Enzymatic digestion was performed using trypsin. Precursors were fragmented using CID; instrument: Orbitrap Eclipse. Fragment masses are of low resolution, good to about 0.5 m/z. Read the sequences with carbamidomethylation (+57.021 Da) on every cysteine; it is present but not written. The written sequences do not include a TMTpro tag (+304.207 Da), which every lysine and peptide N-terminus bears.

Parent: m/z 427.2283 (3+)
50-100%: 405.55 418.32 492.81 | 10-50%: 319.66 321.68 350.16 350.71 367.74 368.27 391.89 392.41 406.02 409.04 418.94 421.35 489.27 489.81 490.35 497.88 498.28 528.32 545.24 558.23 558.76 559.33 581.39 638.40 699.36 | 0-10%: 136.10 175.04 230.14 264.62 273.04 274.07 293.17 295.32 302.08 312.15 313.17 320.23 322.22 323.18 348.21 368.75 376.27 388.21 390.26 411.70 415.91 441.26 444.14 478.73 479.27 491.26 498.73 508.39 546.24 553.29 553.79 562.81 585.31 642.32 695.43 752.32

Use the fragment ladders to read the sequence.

From precursor m/z 427.2283 and charge 3+, the neutral mass comes to 1278.663 Da.

y series from the C-terminal end, starting value H2O + H+ (19.018):
y1 175.04: +156.02 = R
y2 312.15: +137.11 = H
y3 441.26: +129.11 = E
y4 528.32: +87.06 = S
y5 585.31: +56.99 = G
y6 642.32: +57.01 = G
y7 699.36: +57.04 = G
From the end of the y ladder to the whole peptide (MH+): 580.31 = possibly E + F, or E + M(+15.99), or L/I + Y, after taking off the terminal +304.21 (order not shown)

In the b series, reading runs from the N-terminus and begins at a proton (1.007):
b1 418.32: +417.31 = L/I with the terminal +304.21
b2 581.39: +163.07 = Y
b3 638.40: +57.01 = G
b4 695.43: +57.03 = G
b5 752.32: +56.89 = G

Match = LYGGGSEHR, mass (calc.) = 1278.664 Da. These steps cannot tell L from I.

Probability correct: 99%
What each peak is:
136.10: immonium Y
175.04: y1
264.62: y4^2+
293.17: y5^2+
312.15: y2
321.68: y6^2+
348.21: b4^2+
350.16: y7^2+
367.74: b5-H2O^2+
390.26: a1
418.32: b1
421.35: parent-H2O^3+
441.26: y3
528.32: y4
581.39: b2
585.31: y5
638.40: b3
642.32: y6
695.43: b4
699.36: y7
752.32: b5